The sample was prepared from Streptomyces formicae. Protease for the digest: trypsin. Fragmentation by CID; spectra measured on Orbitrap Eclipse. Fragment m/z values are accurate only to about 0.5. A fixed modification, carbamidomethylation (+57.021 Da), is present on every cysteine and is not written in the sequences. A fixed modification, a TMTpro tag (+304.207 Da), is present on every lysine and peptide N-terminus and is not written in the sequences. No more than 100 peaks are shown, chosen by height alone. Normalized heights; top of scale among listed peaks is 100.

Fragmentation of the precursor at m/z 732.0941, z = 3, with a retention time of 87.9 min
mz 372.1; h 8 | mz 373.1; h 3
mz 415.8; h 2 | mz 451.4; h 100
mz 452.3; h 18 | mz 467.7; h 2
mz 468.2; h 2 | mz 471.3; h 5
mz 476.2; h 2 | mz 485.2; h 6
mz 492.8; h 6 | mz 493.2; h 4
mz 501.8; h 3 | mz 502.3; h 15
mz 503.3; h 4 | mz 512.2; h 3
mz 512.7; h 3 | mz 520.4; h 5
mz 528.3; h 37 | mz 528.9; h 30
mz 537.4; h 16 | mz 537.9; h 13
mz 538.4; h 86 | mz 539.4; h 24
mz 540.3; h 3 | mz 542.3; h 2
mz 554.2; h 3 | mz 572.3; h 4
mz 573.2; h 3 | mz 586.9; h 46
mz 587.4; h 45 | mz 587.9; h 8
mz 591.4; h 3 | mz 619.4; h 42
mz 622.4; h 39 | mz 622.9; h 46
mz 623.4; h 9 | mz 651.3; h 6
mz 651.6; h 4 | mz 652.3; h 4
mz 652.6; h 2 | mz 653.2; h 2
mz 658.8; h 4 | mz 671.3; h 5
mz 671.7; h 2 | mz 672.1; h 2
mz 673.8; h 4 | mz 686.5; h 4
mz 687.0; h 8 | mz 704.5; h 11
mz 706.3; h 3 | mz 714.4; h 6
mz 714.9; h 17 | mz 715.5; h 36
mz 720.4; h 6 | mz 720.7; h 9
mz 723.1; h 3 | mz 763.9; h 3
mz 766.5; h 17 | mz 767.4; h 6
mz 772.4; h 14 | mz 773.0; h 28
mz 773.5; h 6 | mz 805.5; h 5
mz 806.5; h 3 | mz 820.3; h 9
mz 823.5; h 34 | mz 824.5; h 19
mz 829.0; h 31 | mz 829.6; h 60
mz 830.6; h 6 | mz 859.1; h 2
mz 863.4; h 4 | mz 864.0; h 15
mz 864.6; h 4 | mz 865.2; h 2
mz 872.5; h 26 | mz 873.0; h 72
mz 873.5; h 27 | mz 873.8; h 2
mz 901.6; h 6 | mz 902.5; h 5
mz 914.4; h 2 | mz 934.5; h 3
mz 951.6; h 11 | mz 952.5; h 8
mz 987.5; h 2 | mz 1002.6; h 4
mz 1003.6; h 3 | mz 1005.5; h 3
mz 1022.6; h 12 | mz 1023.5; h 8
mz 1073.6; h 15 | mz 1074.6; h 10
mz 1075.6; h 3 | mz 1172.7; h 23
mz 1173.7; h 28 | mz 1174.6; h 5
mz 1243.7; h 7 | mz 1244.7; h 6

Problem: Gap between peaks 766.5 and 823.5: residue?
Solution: The gap equals 57.0 and corresponds to glycine (G), which has a residue mass of 57.0.

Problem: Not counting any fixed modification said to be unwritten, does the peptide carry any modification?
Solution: No, none to report.

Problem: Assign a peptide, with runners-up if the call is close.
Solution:
- NIAQVATAVAQGDLSK (99%)

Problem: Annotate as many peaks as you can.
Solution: {"451.4": "y1", "538.4": "y2", "873.0": "b15++", "586.9": "b9++", "622.4": "b10++", "528.3": "b8-H2O++", "823.5": "y5", "829.0": "b14++", "539.4": "y2 isotope", "1172.7": "b9", "824.5": "y5 isotope", "452.3": "y1 isotope", "714.9": "b12++", "766.5": "y4", "537.4": "b8++", "1073.6": "b8", "772.4": "b13++", "1022.6": "y7", "951.6": "y6", "1074.6": "b8 isotope", "1023.5": "y7 isotope", "952.5": "y6 isotope", "1243.7": "b10", "1244.7": "b10 isotope", "901.6": "b6", "714.4": "b4-NH3", "767.4": "y4 isotope", "805.5": "y5-H2O", "520.4": "y2-H2O", "686.5": "b11++", "1002.6": "b7", "934.5": "y6-NH3", "1003.6": "b7 isotope"}